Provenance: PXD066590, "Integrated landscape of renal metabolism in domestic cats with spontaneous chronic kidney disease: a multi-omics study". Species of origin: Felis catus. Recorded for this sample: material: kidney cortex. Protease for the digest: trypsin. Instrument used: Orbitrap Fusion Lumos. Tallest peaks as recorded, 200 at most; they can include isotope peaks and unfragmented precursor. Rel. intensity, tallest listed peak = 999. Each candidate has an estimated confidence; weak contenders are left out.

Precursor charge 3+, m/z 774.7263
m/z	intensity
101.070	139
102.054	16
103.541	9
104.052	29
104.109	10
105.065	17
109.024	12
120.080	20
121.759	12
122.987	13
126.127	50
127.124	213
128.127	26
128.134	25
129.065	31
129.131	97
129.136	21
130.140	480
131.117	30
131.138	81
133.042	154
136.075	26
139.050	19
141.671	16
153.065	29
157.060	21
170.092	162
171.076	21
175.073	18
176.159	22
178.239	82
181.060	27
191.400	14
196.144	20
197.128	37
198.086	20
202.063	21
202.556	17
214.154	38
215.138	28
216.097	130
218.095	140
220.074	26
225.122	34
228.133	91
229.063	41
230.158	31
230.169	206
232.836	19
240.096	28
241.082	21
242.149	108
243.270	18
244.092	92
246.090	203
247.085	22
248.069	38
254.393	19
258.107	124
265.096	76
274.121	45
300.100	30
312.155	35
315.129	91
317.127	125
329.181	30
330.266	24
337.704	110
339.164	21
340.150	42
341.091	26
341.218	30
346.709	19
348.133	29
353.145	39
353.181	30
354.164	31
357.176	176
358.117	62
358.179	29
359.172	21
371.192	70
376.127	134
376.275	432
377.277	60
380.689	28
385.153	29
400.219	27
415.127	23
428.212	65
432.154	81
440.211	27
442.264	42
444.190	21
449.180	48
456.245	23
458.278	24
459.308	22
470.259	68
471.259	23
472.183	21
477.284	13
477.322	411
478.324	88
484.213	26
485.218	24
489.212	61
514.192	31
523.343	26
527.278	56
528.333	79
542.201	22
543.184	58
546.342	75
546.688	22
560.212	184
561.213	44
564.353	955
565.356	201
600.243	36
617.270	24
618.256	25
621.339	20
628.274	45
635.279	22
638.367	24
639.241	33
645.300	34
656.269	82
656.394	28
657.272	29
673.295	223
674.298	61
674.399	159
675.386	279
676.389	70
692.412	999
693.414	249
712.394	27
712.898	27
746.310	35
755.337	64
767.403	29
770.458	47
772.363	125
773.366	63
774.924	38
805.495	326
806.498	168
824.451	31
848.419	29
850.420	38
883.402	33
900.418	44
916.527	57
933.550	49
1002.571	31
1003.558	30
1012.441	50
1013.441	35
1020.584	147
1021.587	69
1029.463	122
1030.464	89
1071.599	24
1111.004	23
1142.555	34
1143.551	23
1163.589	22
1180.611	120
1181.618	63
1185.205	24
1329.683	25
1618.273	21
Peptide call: NMADQIVQEIC[Carbamidomethyl]SQIQSTK[TMT6plex] [0.99]
Mods: carbamidomethylation on C11 and a TMT 6/10/11-plex tag on K18; Elemental formula: C93[13C]4H165N26[15N]O34S2; Precursor mass error: +0.5 ppm; Intensity explained: 81%; Species: Felis catus; Measured neutral mass: 2321.157 Da
Fragment annotation: 692.412 y4, 564.353 y3, 130.140 reporter ion, 376.275 y1, 477.322 y2, 805.495 y5, 675.386 y4-NH3, 693.414 y4 M+1, 673.295 b6, 127.124 reporter ion, 230.169 cleaved tag, 246.090 b2, 565.356 y3 M+1, 560.212 b5, 357.176 int(DQI), 806.498 y5 M+1, 674.399 y4-H2O, 133.042 immonium C(cam), 1020.584 y7, 218.095 a2, 101.070 immonium Q, 376.127 int(C[Carbamidomethyl]SQ), 216.097 int(SQ), 317.127 b3, 772.363 b7, 258.107 int(QE), 1029.463 b9, 1180.611 y8, 337.704 y4-H2O^2, 242.149 int(QI), 129.131 reporter ion, 244.092 int(DQ), 228.133 int(VQ), 315.129 int(ADQ), 1030.464 b9 M+1, 478.324 y2 M+1, 656.269 b6-NH3, 131.138 reporter ion, 432.154 b4, 546.342 y3-H2O, 371.192 int(QEI), 676.389 y4-NH3 M+1, 1021.587 y7 M+1, 470.259 int(IVQE), 428.212 int(ADQI), 755.337 b7-NH3, 773.366 b7 M+1, 1181.618 y8 M+1, 358.117 int(C[Carbamidomethyl]SQ-H2O), 674.298 b6 M+1, 489.212 int(IC[Carbamidomethyl]SQ), 377.277 y1 M+1, 543.184 b5-NH3, 916.527 y6-NH3, 126.127 reporter ion, 1012.441 b9-NH3, 933.550 y6, 274.121 int(IC[Carbamidomethyl]), 900.418 b8, 561.213 b5 M+1, 229.063 b2-NH3, 248.069 int(C[Carbamidomethyl]S), 214.154 int(QI-CO), 1013.441 b9-NH3 M+1, 645.300 a6, 1142.555 b10, 883.402 b8-NH3, 230.158 y2-H2O^2, 1002.571 y7-H2O, 329.181 int(SQI), 341.218 int(QIV), 300.100 b3-NH3, 353.181 int(QEI-H2O), 1003.558 y7-NH3, 104.052 immonium M, 358.179 int(DQI) M+1, 657.272 b6-NH3 M+1, 240.096 int(QE-H2O), 220.074 int(C[Carbamidomethyl]S-CO), 128.127 reporter ion, 128.134 reporter ion, 458.278 y6-H2O^2, 471.259 int(IVQE) M+1, 1143.551 b10 M+1, 415.127 b4-NH3, 456.245 int(DQIV), 1163.589 y8-NH3, 459.308 y2-H2O, 542.201 b5-H2O, 129.136 reporter ion, 198.086 int(SQ-H2O), 346.709 y4^2, 102.054 immonium E